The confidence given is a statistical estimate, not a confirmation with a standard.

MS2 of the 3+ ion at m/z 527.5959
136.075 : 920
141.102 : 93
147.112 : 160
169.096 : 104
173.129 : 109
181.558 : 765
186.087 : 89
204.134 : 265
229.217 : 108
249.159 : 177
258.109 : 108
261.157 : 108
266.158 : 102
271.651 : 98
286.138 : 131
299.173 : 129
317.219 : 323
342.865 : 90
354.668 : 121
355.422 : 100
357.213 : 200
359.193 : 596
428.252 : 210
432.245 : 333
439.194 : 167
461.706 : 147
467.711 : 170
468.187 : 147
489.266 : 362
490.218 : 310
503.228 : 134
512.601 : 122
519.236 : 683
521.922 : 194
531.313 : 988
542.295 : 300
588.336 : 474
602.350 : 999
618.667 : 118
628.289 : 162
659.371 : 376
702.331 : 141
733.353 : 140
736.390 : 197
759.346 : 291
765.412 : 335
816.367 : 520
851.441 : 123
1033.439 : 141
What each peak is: y1+ +K = 147.112 | y2+ +G = 204.134 | y3+ +L = 317.219 | y4+ +D = 432.245 | y5+ +V = 531.313 | y5++ = 266.158 | y6+ +A = 602.350 | y7+ +Y = 765.412 | b3+ +[+57.0215]-KLE = 428.252 | b4+ +N = 542.295 | b4++ = 271.651 | b5+ +C[+57.0215] = 702.331 | b6+ +N = 816.367 | b7++ +Y = 490.218 | b2-H2O++ = 141.102 | b8-NH3+ = 1033.439 | precursor-NH3+++ = 521.922 | internal AVD = 286.138 | Imm-Y = 136.075
Sequences that fit:
- [+57.0215]-KLENC[+57.0215]NYAVDLGK (45%)
- K[+57.0215]LENC[+57.0215]NYAVDLGK (25%)
Positional isomers that this scan does not fully resolve.
Measured neutral mass: 1579.766 Da

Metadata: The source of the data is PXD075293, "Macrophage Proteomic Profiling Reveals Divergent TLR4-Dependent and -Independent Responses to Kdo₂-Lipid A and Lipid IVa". The biological material was derived from Mus musculus. The sample: strain: immortalized bone-marrow-derived macrophages (iBMDM); material: cells; genotype: AOAH knockout; treatment: Pam3CSK4 priming then transfected Kdo2-lipid A (double stimulation); time: 6 h priming then 24 h transfection. Digestion protease: trypsin. Instrument used: LTQ Orbitrap Elite. Fragmentation used: HCD.